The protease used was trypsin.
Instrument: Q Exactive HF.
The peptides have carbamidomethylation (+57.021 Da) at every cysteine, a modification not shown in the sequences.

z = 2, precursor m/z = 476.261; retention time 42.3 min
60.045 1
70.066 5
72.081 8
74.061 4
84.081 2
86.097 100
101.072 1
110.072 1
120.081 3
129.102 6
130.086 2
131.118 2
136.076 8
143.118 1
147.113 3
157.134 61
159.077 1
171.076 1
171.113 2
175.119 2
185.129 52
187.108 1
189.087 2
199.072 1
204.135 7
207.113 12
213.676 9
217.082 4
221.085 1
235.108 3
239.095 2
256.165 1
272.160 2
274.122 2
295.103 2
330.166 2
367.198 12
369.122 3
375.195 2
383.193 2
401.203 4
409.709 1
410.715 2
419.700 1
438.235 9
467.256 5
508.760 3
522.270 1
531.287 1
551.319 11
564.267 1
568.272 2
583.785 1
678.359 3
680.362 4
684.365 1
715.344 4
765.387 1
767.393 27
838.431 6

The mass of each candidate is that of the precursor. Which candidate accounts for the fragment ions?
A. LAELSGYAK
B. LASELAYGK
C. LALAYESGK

Select B (LASELAYGK).

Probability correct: 99%
Ions assigned: 147.113 y1, 204.135 y2, 367.198 y3, 438.235 y4, 551.319 y5, 680.362 y6, 767.393 y7, 838.431 y8, 185.129 b2, 272.160 b3, 401.203 b4, 129.102 y1-18, 130.086 y1-17, 187.108 y2-17, 375.195 y7-18^2+, 410.715 y8-18^2+, 383.193 b4-18, 157.134 a2, 467.256 p-18^2+, 159.077 internal AS, 189.087 internal SE-28, 199.072 internal SE-18, 207.113 internal AY-28, 217.082 internal SE, 235.108 internal AY, 330.166 internal SEL, 60.045 immonium S, 84.081 immonium K-17, 86.097 immonium L/I, 136.076 immonium Y